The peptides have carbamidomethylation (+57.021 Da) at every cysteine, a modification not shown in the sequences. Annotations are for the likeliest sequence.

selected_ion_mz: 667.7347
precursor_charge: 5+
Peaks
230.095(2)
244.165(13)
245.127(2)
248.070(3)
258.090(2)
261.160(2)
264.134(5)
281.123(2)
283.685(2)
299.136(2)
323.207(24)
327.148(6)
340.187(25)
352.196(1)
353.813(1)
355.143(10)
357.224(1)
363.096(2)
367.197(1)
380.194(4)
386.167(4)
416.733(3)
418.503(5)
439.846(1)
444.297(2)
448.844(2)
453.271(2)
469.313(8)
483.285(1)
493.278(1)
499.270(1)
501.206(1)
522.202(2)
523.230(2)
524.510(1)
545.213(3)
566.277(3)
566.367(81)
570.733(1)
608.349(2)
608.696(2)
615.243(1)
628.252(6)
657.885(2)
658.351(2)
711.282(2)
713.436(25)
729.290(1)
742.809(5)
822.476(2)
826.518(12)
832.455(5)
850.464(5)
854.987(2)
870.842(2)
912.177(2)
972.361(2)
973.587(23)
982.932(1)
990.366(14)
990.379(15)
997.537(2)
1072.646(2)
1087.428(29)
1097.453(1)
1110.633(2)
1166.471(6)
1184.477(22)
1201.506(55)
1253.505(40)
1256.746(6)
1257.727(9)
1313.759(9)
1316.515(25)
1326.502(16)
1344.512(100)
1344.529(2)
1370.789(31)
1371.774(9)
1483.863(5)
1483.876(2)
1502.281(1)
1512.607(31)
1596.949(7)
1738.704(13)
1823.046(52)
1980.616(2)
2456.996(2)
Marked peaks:
244.165 → y2
469.313 → y4
566.367 → y5
283.685 → y5++
713.436 → y6
357.224 → y6++
826.518 → y7
973.587 → y8
1072.646 → y9
1256.746 → y11
1313.759 → y12
1370.789 → y13
1483.863 → y14
1596.949 → y15
1823.046 → y17
608.349 → y17+++
248.070 → b2
363.096 → b3
729.290 → b6
990.379 → b8
1087.428 → b9
1184.477 → b10
1344.512 → b11
448.844 → b11+++
1512.607 → b13
1738.704 → b15
982.932 → b17++
854.987 → y16-NH3++
711.282 → b6-H2O
972.361 → b8-H2O
1166.471 → b10-H2O
1326.502 → b11-H2O
1316.515 → a11
230.095 → int(CP-CO)
245.127 → int(FP)
258.090 → int(CP)
261.160 → int(FL)
299.136 → int(GGPS)
323.207 → int(PPK)
340.187 → int(PEL)
355.143 → int(CPP)
453.271 → int(PELL)
523.230 → int(PPCPA)
Likeliest peptide: SCDKTHTCPPCPAPELLGGPSVFLFPPKPK [confident]
Modified residues: only the fixed ones
Elemental formula: C150H232N38O42S3
Calculated monoisotopic mass: 3333.6348 Da
Explained intensity: 73%
Backbone bonds with an ion: 20 of 29
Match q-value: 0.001
Precursor neutral mass: 3333.637 Da
Residues the ladder does not order: S1-C2, K4-H6, T7-C8, P12-A13, P14-E15, P20-S21, P27-K28, P29-K30

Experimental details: Origin (species): Homo sapiens. Sample conditions: material: cerebrospinal fluid. Protease for the digest: trypsin. The data come from Q Exactive. The software merged each recognised isotope cluster into one peak at charge 1.